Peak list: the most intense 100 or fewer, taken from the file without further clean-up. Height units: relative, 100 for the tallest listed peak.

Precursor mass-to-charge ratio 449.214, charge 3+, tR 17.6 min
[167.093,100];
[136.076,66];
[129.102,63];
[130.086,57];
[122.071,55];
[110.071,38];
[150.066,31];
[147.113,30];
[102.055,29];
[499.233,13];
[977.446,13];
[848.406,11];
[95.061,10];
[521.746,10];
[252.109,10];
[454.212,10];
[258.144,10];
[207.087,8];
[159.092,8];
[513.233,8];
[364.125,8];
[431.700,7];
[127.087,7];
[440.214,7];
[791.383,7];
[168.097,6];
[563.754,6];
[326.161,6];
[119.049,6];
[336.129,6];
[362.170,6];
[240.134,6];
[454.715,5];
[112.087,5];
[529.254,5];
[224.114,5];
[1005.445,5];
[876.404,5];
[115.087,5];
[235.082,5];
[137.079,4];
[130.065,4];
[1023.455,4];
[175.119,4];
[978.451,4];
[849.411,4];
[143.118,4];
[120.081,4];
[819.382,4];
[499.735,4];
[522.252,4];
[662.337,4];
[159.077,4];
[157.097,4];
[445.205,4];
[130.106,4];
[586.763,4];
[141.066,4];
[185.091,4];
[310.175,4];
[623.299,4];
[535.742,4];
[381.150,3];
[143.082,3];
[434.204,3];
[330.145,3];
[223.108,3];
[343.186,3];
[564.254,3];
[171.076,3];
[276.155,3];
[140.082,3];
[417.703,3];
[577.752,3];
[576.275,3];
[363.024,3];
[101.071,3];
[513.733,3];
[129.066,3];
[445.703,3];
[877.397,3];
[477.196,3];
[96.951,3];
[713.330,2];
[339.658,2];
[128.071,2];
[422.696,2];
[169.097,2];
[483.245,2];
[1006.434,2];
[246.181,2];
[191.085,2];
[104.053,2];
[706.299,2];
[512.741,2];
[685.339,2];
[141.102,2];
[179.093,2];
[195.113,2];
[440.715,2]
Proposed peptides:
- H(+57.02)GEWRPSYEK (moderate)
- (+57.02)-HGEWRPSYEK (very weak)
The fragments leave the site open.
Precursor neutral mass: 1344.620 Da
Labelled peaks (best match): 102.055: immonium E; 110.071: immonium H; 112.087: immonium R-17; 129.102: y1-18; 130.065: y2-17^2; 130.086: y1-17; 130.106: y1-18 13C; 136.076: immonium Y; 137.079: immonium Y 13C; 147.113: y1; 157.097: PS-28 internal; 159.092: immonium W; 167.093: a1; 168.097: a1 13C; 185.091: PS internal; 224.114: a2; 252.109: b2; 258.144: y2-18; 276.155: y2; 343.186: WR internal; 362.170: b5^2; 381.150: b3; 445.205: b7-18^2; 445.703: b7-18^2 13C; 454.212: b7^2; 454.715: b7^2 13C; 477.196: PSYE internal; 483.245: y7^2; 529.254: GEWR internal; 535.742: b8^2; 576.275: y9^2; 623.299: y5; 706.299: b5-17

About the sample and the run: Digestion protease: trypsin. The data were collected using HCD fragmentation.